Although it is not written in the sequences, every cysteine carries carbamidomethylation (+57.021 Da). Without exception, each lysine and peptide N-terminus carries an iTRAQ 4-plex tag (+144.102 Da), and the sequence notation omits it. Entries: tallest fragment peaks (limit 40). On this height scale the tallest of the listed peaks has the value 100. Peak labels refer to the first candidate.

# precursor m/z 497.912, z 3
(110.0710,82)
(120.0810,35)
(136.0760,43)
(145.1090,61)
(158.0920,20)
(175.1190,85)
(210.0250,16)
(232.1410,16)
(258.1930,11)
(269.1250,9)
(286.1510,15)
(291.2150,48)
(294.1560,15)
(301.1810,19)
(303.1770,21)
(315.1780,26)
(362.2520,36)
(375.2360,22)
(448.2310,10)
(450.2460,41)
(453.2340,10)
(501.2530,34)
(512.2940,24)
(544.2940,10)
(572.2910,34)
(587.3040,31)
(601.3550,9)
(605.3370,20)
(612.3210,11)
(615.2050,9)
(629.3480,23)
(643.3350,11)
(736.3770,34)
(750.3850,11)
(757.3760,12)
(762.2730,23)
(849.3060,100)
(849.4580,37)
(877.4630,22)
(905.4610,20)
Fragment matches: 175.1190 = y1 | 375.2360 = y3 | 512.2940 = y4 | 643.3350 = y5 | 757.3760 = y6 | 501.2530 = b3 | 572.2910 = b4 | 158.0920 = y1-NH3 | 544.2940 = a4 | 110.0710 = imm. H | 136.0760 = imm. Y | 145.1090 = cleaved tag
Candidate peptides:
#1 QNNAYNMHSIR [very high]
Modifications: only the fixed ones; Formula: C59[13C]3H98N21[15N]O19S; Calculated monoisotopic mass: 1490.7170 Da; Bond coverage: 7 of 10; Protein match: Serine/threonine-protein phosphatase 2A 56 kDa regulatory subunit alpha isoform (Ppp2r5a, Q6PD03); Location: 470-480; Stretches of unproven order: Q1-N3, S9-I10

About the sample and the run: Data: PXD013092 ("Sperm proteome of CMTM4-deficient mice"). The sample derives from Mus musculus. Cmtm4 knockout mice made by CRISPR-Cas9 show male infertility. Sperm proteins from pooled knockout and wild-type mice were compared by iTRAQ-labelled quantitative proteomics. Recorded for this sample: material: sperm; itraq mix: Cmtm4 knockout and wild type. The sample was digested using trypsin. The mass spectrometer was Q Exactive.